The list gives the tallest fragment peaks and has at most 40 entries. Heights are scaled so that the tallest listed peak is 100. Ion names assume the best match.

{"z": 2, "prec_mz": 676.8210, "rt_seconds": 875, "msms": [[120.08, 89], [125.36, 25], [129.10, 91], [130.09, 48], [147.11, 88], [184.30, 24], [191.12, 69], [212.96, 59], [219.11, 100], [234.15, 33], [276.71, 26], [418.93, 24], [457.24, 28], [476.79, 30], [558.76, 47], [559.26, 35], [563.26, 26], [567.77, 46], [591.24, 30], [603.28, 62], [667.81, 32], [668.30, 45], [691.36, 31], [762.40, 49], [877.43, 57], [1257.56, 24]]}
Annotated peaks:
m/z 147.11: y1
m/z 234.15: y2
m/z 563.26: y5
m/z 691.36: y6
m/z 762.40: y7
m/z 877.43: y8
m/z 567.77: y10 2+
m/z 603.28: y11 2+
m/z 219.11: b2
m/z 591.24: b5
m/z 129.10: y1-H2O
m/z 130.09: y1-NH3
m/z 558.76: y10-H2O 2+
m/z 559.26: y10-NH3 2+
m/z 191.12: a2
m/z 667.81: prec-H2O 2+
m/z 668.30: prec-NH3 2+
m/z 120.08: imm. F
Candidates, best first:
#1 FAEQDAKEEASK | 0.99
PTMs: none | Monoisotopic mass: 1351.6256 Da | Precursor mass error: +1.4 ppm | Share of listed intensity explained: 80% | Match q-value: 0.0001 | Source protein: peptidylprolyl isomerase (FKBP5, G3MXV0) | Order not fixed by the main ion series: E3-Q4, E8-A10

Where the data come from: In terms of species, the sample is from Bos taurus. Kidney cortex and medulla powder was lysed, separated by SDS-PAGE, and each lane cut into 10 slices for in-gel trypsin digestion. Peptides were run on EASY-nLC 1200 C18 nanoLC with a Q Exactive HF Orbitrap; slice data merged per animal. Conditions of this sample: strain: German Holstein; material: kidney cortex and medulla; medium: total mixed ration, 15% crude protein. Peptides were produced with trypsin as the protease. Spectra from Q Exactive HF.